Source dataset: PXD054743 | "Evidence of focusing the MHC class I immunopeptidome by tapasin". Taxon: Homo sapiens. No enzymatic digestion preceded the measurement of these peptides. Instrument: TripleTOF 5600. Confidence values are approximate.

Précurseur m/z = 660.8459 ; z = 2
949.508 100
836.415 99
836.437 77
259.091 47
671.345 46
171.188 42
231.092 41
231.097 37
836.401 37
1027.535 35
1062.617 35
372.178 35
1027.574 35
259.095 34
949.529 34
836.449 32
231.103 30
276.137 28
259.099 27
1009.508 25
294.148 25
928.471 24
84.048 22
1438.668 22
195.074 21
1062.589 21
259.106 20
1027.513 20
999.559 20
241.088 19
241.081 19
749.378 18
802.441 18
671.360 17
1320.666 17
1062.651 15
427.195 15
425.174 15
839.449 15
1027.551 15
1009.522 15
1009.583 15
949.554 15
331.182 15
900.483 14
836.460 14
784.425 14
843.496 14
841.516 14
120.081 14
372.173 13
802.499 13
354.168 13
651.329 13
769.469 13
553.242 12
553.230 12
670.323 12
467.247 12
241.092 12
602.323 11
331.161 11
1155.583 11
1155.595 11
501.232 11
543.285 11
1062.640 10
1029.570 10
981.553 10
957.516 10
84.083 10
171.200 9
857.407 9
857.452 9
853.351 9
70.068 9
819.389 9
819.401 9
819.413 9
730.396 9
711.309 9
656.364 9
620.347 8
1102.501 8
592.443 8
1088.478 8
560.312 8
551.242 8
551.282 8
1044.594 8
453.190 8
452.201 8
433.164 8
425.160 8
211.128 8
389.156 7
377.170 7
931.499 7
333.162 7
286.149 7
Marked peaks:
y2	294.148
y5	620.347
y7	836.437
y8	949.508
y9	1062.589
b2	259.091
b3	372.178
b7	857.452
b8	928.471
b9	1027.535
b10	1155.595
y7-NH3	819.401
y8-H2O	931.499
y9-H2O	1044.594
b2-H2O	241.081
b3-H2O	354.168
b4-H2O	467.247
b9-H2O	1009.522
a2	231.097
imm. F	120.081
First choice: EELLSERAVQF, confident, 99%
Formula: C58H93N15O20
Error: +3.9 ppm
Protein match: Protein PTHB1 (BBS9, Q3SYG4)
Protein's organism: Homo sapiens